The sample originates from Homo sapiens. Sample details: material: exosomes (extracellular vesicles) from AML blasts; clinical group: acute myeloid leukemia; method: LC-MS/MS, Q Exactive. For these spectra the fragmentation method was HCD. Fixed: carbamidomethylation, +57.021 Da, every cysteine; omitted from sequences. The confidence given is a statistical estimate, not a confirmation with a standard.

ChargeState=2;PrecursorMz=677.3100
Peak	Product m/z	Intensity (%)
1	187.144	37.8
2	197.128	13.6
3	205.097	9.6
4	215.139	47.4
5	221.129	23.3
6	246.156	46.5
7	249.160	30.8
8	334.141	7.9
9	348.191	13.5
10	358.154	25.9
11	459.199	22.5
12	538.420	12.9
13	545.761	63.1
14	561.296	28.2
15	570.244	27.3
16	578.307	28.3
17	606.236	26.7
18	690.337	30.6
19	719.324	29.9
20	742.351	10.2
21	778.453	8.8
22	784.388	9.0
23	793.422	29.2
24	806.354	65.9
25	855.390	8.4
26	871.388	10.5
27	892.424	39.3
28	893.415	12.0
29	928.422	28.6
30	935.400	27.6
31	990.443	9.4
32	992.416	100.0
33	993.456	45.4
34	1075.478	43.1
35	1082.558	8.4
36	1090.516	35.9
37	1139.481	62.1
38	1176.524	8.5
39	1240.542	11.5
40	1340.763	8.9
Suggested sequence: LTFGESLM[Oxidation]THAM
P(correct): 0.99
Chemical formula: C58H92N14O19S2; Calculated mass: 1352.6105 Da; Share of listed intensity explained: 50%; Protein match: Bleomycin hydrolase (BLMH, Q13867); Protein positions: 363-374; Neutral mass: 1352.605 Da
What each peak is:
* 187.14 = a2+
* 197.13 = b2-H2O+
* 205.10 = FG internal
* 215.14 = b2+
* 334.14 = FGE internal
* 358.15 = y3+
* 459.20 = y4+
* 570.24 = y10++
* 606.24 = y5+
* 719.32 = y6+
* 742.35 = y7-CH4SO+
* 806.35 = y7+
* 928.42 = y9-CH4SO+
* 935.40 = y8+
* 992.42 = y9+
* 1139.48 = y10+
* 1240.54 = y11+